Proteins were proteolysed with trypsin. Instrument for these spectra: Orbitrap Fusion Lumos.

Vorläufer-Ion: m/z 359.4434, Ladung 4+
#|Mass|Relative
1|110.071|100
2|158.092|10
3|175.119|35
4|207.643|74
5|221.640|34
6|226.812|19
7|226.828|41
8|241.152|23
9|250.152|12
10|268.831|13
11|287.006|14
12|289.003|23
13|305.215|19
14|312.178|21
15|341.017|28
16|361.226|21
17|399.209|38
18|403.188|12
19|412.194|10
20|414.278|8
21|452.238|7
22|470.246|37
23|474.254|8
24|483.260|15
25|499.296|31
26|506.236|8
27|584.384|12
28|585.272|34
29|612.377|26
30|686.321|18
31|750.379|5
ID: [TMTpro]-HGLHTDASHR (firm, 99%)
Mods: a TMTpro tag on the N-terminus
Elemental formula: C54[13C]7H96N20[15N]2O18
Calculated monoisotopic mass: 1433.7448 Da
Precursor mass error: -0.2 ppm
Intensity explained: 65%
Cleavages seen: 9 of 9
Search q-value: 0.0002
Neutral mass: 1433.744 Da
Stretches of unproven order: none
Assignments: 110.071 [imm. H] | 158.092 [y1-NH3] | 175.119 [y1] | 221.640 [b1++] | 250.152 [b2++] | 305.215 [intact tag] | 312.178 [y2] | 399.209 [y3] | 403.188 [y7-H2O++] | 412.194 [y7++] | 414.278 [a1] | 452.238 [y4-H2O] | 470.246 [y4] | 474.254 [b6-H2O++] | 483.260 [b6++] | 499.296 [b2] | 584.384 [a3] | 585.272 [y5] | 612.377 [b3] | 686.321 [y6]